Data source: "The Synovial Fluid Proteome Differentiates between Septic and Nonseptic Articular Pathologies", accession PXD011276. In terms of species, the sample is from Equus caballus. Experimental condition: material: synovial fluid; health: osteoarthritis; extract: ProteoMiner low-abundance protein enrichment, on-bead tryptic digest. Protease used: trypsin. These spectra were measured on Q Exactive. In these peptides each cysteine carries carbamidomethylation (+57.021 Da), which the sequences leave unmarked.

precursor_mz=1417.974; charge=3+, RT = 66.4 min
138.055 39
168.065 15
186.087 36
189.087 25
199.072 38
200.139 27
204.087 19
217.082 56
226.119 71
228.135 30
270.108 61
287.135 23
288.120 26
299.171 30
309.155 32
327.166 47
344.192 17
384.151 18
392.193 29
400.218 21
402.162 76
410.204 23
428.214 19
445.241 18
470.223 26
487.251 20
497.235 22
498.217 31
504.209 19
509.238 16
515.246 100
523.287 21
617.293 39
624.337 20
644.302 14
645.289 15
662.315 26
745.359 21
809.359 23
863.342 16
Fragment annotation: 186.087 (internal-AN) | 189.087 (a2) | 199.072 (b2-H2O) | 200.139 (internal-NL-CO) | 217.082 (b2) | 226.119 (internal-PQ) | 228.135 (internal-NL) | 270.108 (b3-H2O) | 287.135 (internal-TAN) | 288.120 (b3) | 299.171 (internal-ANL) | 309.155 (internal-PQT-H2O) | 327.166 (internal-PQT) | 344.192 (y4-CH4SO) | 384.151 (b4-H2O) | 400.218 (internal-TANL) | 402.162 (b4) | 428.214 (internal-PQTT) | 445.241 (y5-CH4SO) | 487.251 (a5) | 497.235 (b5-H2O) | 498.217 (b5-NH3) | 504.209 (internal-ECLT) | 509.238 (y5) | 515.246 (b5) | 644.302 (b6-H2O) | 645.289 (b6-NH3) | 662.315 (b6) | 745.359 (y7-CH4SO) | 809.359 (y7)
What it could be:
1. DTANLFPQTTLTLSMQPDTEGTFDVECLTTDHYTGGM[+15.9949]K [55%]
Observed mass: 4250.900 Da